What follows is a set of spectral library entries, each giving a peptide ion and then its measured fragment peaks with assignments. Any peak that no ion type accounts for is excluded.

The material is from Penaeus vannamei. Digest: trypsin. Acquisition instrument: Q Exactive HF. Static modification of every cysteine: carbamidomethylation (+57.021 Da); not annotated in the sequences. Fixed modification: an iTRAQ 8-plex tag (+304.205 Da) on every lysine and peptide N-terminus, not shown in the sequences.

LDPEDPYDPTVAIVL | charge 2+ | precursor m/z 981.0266
(136.076, 5) imm. Y;
(157.133, 5) internal AI-CO;
(171.113, 21) internal VA;
(181.097, 59) internal PT-H2O;
(185.128, 9) internal AI;
(199.108, 21) internal PT;
(213.087, 3) internal DP;
(213.160, 7) y2-H2O;
(231.170, 12) y2;
(280.165, 23) internal PTV-H2O;
(284.196, 6) internal VAI;
(296.124, 23) internal DPT-H2O;
(298.176, 15) internal PTV;
(305.210, 5) intact tag;
(314.134, 5) internal DPT;
(342.130, 4) internal DPE;
(369.213, 22) internal PTVA;
(376.150, 37) internal DPY;
(390.299, 3) a1;
(418.295, 30) b1;
(482.296, 3) internal PTVAI;
(491.177, 9) internal DPYD;
(533.322, 95) b2;
(574.250, 3) internal PYDPT;
(717.272, 14) internal PEDPYD;
(759.417, 14) b4;
(874.443, 80) b5;
(971.506, 3) b6;
(1134.559, 29) b7;
(1231.574, 3) b8-H2O;
(1249.586, 100) b8;
(1429.676, 14) b10-H2O;
(1447.693, 5) b10;
(1617.797, 3) b12
Est. probability: 99%

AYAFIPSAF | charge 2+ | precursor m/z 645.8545
(131.081, 3) internal SA-CO;
(136.075, 3) imm. Y;
(157.097, 19) internal PS-CO;
(159.076, 9) internal SA;
(166.086, 33) y1;
(167.081, 35) internal PS-H2O;
(185.092, 37) internal PS;
(211.144, 2) internal IP;
(237.123, 18) y2;
(238.118, 39) internal PSA-H2O;
(256.129, 23) internal PSA;
(305.209, 8) intact tag;
(324.155, 7) y3;
(348.252, 3) a1;
(376.246, 32) b1;
(403.195, 4) y4-H2O;
(421.208, 37) y4;
(511.314, 7) a2;
(539.311, 27) b2;
(582.354, 6) a3;
(610.347, 77) b3;
(729.421, 23) a4;
(757.416, 100) b4;
(842.507, 7) a5;
(870.500, 26) b5
Est. probability: 99%

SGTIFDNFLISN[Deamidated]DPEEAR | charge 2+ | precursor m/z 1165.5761
(175.119, 13) y1;
(227.102, 3) internal PE;
(246.156, 15) y2;
(375.197, 7) y3;
(392.242, 9) b1;
(449.262, 4) b2;
(532.302, 4) b3-H2O;
(550.310, 9) b3;
(584.268, 5) y5-NH3;
(601.293, 100) y5;
(645.385, 3) b4-H2O;
(663.397, 8) b4;
(716.320, 23) y6;
(810.461, 4) b5;
(831.340, 5) y7;
(918.376, 7) y8;
(925.492, 11) b6;
(1031.467, 4) y9;
(1039.536, 4) b7;
(1144.549, 3) y10;
(1156.587, 3) precursor-H2O(2+);
(1157.063, 3) precursor-NH3(2+);
(1186.598, 6) b8;
(1299.694, 5) b9;
(1405.659, 5) y12;
(1412.781, 4) b10;
(1614.812, 2) b12;
(1729.856, 4) b13
Est. probability: 99%

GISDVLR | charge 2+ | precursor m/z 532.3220
(112.087, 10) imm. R-NH3;
(158.093, 23) y1-NH3;
(175.119, 100) y1;
(271.177, 8) y2-NH3;
(362.227, 70) b1;
(387.270, 43) y3;
(447.318, 15) a2;
(475.313, 34) b2;
(589.332, 9) y5;
(677.371, 36) b4;
(758.427, 10) b5-H2O;
(776.440, 14) b5
Est. probability: 95%